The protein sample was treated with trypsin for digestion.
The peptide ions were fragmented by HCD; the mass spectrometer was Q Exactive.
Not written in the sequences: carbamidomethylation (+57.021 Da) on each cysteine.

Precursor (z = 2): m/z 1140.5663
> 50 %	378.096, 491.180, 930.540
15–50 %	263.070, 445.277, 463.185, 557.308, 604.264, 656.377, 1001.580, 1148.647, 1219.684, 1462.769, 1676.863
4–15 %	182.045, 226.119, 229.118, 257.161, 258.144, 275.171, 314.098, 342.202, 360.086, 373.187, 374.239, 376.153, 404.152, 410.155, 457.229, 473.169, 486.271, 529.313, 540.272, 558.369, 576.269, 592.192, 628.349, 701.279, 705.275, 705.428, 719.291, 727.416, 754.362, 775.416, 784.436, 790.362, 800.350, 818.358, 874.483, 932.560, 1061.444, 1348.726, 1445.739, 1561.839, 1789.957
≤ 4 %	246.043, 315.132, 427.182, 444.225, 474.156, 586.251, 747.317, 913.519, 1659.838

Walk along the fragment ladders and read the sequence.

The precursor is at m/z 1140.5663, its charge is 2+, and its neutral mass is 2279.118 Da.

y ions: C-terminus first, starting mass water plus a proton (19.018):
y2 275.171: +256.153 = a mass that would fit K + Q
y3 374.239: +99.068 = V
y4 445.277: +71.038 = A
y6 705.428: +260.151 = a mass that would fit F + L/I
y8 930.540: +225.112 = a mass that would fit P + Q
y9 1001.580: +71.040 = A
y10 1148.647: +147.067 = F
y11 1219.684: +71.037 = A
y12 1348.726: +129.042 = E
y13 1462.769: +114.043 = N
y14 1561.839: +99.070 = V
y15 1676.863: +115.024 = D
y16 1789.957: +113.094 = L/I
Subtracting the last y ion from MH+: 490.17 = residues left unassigned

b series from the N-terminal end, starting value H+ (1.007):
b2 263.070: +262.063 = a mass that would fit D + M(+15.99), or M + M
b3 378.096: +115.026 = D
b4 491.180: +113.084 = L/I
b5 604.264: +113.084 = L/I
b6 719.291: +115.027 = D
b7 818.358: +99.067 = V
b9 1061.444: +243.086 = a mass that would fit D + Q, or E + N, or G + W

These singly charged ions give only part of the sequence: [262.063 Da]DLLDVNEAFA[225.112 Da][260.151 Da]AV[256.153 Da]. L = Leu or Ile.

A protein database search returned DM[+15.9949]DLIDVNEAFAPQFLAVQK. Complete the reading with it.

262.063 = DM[+15.9949] (calculated 262.062)
225.112 = PQ (calculated 225.111)
260.151 = FL (calculated 260.152)
256.153 = QK (calculated 256.154)
The whole peptide comes to 2279.114 Da, against 2279.118 measured.

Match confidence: high
Explained peaks:
226.119  int(PQ)
229.118  int(DL)
257.161  y2-H2O
258.144  y2-NH3
263.070  b2
275.171  y2
314.098  b3-CH4SO
315.132  int(NEA)
342.202  int(DLI)
360.086  b3-H2O
373.187  int(PQF)
374.239  y3
376.153  int(M[+15.9949]DL)
378.096  b3
427.182  b4-CH4SO
444.225  int(FAPQ)
445.277  y4
457.229  int(DLID)
463.185  a4
473.169  b4-H2O
486.271  int(PQFL)
491.180  b4
557.308  int(PQFLA)
576.269  a5
586.251  b5-H2O
604.264  b5
656.377  int(PQFLAV)
701.279  b6-H2O
705.428  y6
719.291  b6
754.362  b7-CH4SO
790.362  a7
800.350  b7-H2O
818.358  b7
913.519  y8-NH3
930.540  y8
1001.580  y9
1061.444  b9
1148.647  y10
1219.684  y11
1348.726  y12
1445.739  y13-NH3
1462.769  y13
1561.839  y14
1659.838  y15-NH3
1676.863  y15
1789.957  y16